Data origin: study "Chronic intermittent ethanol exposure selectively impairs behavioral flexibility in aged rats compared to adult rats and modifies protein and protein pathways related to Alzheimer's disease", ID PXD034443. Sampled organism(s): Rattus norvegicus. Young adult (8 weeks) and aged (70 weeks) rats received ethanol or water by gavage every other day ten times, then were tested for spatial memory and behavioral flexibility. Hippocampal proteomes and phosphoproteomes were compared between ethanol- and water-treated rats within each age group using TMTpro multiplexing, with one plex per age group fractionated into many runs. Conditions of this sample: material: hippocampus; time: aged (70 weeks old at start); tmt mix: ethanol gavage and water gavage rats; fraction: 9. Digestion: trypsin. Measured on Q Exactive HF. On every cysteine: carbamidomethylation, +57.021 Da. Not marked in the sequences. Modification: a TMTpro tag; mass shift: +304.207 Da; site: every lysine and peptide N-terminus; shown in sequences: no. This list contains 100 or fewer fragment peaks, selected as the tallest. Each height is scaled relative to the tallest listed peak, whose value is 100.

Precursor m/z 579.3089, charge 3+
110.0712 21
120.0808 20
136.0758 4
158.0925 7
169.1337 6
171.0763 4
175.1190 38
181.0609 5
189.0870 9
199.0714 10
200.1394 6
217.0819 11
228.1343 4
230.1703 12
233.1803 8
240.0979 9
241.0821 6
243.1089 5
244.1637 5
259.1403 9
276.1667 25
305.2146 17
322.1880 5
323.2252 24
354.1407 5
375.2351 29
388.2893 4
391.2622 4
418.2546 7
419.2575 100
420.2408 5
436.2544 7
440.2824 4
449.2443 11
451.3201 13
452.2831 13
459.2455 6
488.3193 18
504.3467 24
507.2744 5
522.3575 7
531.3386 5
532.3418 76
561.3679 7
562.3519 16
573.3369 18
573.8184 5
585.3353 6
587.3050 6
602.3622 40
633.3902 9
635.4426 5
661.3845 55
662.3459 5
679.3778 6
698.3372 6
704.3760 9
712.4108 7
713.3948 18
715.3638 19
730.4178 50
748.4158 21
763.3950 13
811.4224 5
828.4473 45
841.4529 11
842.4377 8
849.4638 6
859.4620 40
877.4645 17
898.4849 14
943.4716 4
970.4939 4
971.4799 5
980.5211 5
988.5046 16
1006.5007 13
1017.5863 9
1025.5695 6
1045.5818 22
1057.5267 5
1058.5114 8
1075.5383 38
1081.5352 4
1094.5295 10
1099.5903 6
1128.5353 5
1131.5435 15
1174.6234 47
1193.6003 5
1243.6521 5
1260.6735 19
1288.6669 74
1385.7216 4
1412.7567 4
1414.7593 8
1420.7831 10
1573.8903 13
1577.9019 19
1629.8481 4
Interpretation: NIESEEQNLVTR - almost certain
Modified residues: only the fixed ones
Calculated monoisotopic mass: 1734.9073 Da
Precursor mass error: -1.4 ppm
Share of listed intensity explained: 52%
Bond coverage: 11 of 11
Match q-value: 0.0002
From protein: Delta(14)-sterol reductase LBR (Lbr, A6JGK3)
Observed mass: 1734.905 Da
Interpreted peaks: 175.12 y1, 276.17 y2, 375.24 y3, 488.32 y4, 602.36 y5, 730.42 y6, 859.46 y7, 988.50 y8, 1075.54 y9, 419.26 b1, 532.34 b2, 661.38 b3, 748.42 b4, 877.46 b5, 1006.50 b6, 158.09 y1-NH3, 259.14 y2-NH3, 585.34 y5-NH3, 712.41 y6-H2O, 713.39 y6-NH3, 841.45 y7-H2O, 842.44 y7-NH3, 970.49 y8-H2O, 971.48 y8-NH3, 1057.53 y9-H2O, 1058.51 y9-NH3, 391.26 a1, 504.35 a2, 633.39 a3, 849.46 a5, 189.09 int. ES-CO, 199.07 int. ES-H2O, 200.14 int. NL-CO, 217.08 int. ES, 228.13 int. NL, 243.11 int. QN, 305.21 cleaved tag